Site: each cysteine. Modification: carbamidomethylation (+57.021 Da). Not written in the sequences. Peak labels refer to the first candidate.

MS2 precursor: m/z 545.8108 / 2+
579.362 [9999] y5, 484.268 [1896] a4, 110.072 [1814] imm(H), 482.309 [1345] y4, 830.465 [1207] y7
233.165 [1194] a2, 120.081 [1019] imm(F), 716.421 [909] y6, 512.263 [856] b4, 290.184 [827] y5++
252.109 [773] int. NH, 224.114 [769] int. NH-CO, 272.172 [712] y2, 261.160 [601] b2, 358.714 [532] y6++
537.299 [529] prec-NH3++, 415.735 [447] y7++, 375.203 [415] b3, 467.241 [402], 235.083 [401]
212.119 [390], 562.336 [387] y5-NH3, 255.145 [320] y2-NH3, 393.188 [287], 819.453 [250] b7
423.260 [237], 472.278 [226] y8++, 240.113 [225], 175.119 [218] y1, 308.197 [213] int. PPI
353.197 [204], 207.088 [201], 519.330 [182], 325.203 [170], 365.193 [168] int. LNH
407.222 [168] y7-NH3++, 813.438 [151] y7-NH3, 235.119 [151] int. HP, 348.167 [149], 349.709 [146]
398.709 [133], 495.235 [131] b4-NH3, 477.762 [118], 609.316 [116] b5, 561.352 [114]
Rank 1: FLNHPPIPR
ID confidence: 0.90
Explained intensity: 89%
Protein match: DNA-binding protein SATB2 (SATB2, Q9UPW6)
Protein positions: 339-347
Species: Homo sapiens
Order not shown by the fragments: P6-I7

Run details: Origin (species): Homo sapiens. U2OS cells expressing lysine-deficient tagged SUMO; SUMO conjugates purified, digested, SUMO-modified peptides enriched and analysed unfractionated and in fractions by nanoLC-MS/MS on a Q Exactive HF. Recorded for this sample: strain: U2OS; material: cells; method: Q Exactive HF; fraction: F4. Fragmentation: HCD.